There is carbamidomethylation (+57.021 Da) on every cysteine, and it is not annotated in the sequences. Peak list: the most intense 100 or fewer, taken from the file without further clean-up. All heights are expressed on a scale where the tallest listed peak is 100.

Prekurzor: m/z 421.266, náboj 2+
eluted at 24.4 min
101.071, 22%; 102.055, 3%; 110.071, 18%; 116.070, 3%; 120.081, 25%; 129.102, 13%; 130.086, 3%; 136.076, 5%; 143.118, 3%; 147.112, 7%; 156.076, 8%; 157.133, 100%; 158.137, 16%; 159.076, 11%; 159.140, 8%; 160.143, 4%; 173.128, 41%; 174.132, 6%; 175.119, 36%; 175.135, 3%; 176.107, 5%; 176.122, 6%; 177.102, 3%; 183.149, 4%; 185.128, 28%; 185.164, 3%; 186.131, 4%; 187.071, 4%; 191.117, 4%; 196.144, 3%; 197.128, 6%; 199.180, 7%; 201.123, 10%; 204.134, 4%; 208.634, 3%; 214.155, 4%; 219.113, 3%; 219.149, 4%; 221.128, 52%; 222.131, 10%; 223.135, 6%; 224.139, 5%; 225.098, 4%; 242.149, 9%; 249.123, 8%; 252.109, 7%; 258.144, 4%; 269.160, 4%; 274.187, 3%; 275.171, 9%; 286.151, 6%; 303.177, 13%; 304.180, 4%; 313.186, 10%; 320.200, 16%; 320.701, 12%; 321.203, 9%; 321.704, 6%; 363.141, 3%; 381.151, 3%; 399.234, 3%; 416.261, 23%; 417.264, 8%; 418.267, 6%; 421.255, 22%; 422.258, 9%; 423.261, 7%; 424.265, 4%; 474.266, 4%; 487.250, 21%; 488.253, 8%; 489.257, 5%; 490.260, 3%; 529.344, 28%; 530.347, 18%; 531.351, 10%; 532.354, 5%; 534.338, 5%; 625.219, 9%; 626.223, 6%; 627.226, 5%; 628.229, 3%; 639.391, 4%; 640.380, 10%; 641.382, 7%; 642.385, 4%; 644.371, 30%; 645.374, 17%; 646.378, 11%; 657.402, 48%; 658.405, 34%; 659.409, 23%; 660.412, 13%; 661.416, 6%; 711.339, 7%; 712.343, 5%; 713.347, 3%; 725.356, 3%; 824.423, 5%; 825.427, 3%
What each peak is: 175.119 y1, 303.177 y2, 416.261 y3, 529.344 y4, 657.402 y5, 185.128 b2, 313.186 b3, 286.151 y2-NH3, 399.234 y3-NH3, 640.380 y5-NH3, 157.133 a2, 101.071 immonium Q, 158.137 a2 M+1, 176.122 y1 M+1, 186.131 b2 M+1, 304.180 y2 M+1, 417.264 y3 M+1, 530.347 y4 M+1, 531.351 y4 M+2, 532.354 y4 M+3, 641.382 y5-NH3 M+1, 642.385 y5-NH3 M+2, 658.405 y5 M+1, 659.409 y5 M+2, 660.412 y5 M+3
Peptide call: AIQILQR
Probability: 95%
Modifications: none
Chemical formula: C37H68N12O10
Backbone bonds with an ion: 5 of 6
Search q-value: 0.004
Order not shown by the fragments: A1-I2

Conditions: Proteins were proteolysed with trypsin. Instrument used: Orbitrap Fusion. Fragmentation used: HCD.